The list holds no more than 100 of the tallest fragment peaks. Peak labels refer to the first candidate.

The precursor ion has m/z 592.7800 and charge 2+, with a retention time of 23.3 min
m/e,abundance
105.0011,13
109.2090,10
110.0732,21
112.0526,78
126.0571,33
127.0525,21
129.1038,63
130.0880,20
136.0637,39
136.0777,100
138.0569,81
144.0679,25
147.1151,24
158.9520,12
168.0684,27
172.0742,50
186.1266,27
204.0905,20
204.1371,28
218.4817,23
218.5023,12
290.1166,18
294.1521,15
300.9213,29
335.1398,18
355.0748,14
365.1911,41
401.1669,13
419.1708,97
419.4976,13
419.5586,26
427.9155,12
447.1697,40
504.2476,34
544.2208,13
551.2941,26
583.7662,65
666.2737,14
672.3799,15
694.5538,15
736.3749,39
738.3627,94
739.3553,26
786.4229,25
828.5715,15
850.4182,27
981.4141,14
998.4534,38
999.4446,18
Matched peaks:
147.1151 → y1 +K
294.1521 → y2 +M[Oxidation]
365.1911 → y3 +A
551.2941 → y5 +SV
736.3749 → y7 +GQ
850.4182 → y8 +N
172.0742 → b2 +GN
335.1398 → b3 +Y
129.1038 → y1-18
130.0880 → y1-17
672.3799 → y7-64
786.4229 → y8-64
136.0777 → imm(Y)
Putative peptide: GNYNGQSVAM[Oxidation]K 99%
Modified residues: oxidation on M10 | Elemental formula: C48H77N15O18S | Calculated mass: 1183.5292 Da | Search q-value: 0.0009 | Order not fixed by the main ion series: G1-N2, G5-Q6, S7-V8

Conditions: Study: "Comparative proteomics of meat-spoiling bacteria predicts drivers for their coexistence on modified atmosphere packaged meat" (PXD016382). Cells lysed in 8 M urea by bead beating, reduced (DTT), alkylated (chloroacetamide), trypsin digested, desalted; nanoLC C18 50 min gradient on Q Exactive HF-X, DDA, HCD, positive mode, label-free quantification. Conditions of this sample: material: bacterial cells; medium: meat simulation medium; time: exponential growth phase. Peptides were produced with trypsin as the protease. The spectra come from Q Exactive HF-X, and fragmentation was by HCD.